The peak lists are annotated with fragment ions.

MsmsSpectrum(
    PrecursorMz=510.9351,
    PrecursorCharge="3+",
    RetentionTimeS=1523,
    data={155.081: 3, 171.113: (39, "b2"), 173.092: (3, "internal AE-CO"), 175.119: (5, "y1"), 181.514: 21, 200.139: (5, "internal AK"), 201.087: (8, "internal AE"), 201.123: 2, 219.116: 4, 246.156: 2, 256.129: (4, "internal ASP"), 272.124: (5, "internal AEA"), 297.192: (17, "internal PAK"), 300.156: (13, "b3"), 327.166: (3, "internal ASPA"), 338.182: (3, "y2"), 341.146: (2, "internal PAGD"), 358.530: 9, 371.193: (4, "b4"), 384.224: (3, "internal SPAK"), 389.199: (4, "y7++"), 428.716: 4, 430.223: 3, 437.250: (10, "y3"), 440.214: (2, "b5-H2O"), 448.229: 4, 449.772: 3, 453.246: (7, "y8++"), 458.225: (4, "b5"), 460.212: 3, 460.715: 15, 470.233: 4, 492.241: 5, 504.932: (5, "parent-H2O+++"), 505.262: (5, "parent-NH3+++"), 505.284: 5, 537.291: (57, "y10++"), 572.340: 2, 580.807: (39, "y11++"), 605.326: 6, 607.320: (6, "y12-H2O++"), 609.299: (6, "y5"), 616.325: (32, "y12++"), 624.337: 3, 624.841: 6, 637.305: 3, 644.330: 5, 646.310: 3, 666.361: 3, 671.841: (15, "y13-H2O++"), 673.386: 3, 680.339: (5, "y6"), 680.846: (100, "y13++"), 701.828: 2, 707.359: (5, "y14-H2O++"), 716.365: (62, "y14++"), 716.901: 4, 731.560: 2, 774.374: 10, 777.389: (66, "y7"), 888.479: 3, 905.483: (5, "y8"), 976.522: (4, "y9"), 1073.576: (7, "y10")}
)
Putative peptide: VAEASPAKPAGDVYR
Est. probability: 0.99
Theoretical neutral mass: 1529.7838 Da | Explained intensity: 80% | Cleavages seen: 13 of 14 | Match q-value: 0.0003 | Species: Chlamydomonas reinhardtii | Precursor neutral mass: 1529.783 Da | Stretches of unproven order: G11-D12

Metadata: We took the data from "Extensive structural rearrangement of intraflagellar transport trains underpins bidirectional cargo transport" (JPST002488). Sample species: Chlamydomonas reinhardtii. Sample conditions: strain: CC-4422 (dhc1b-3, mt+); genotype: dhc1b-3 temperature-sensitive dynein-2 heavy chain mutant; material: cilia; treatment: 34 °C for 10 hours, in situ DSSO cross-linking; medium: Tris-acetate-phosphate (TAP); extract: DSSO cross-linked peptides, size exclusion chromatography fraction; fraction: SEC B12. Proteolytic enzyme: trypsin. Analysis was carried out on Orbitrap Eclipse.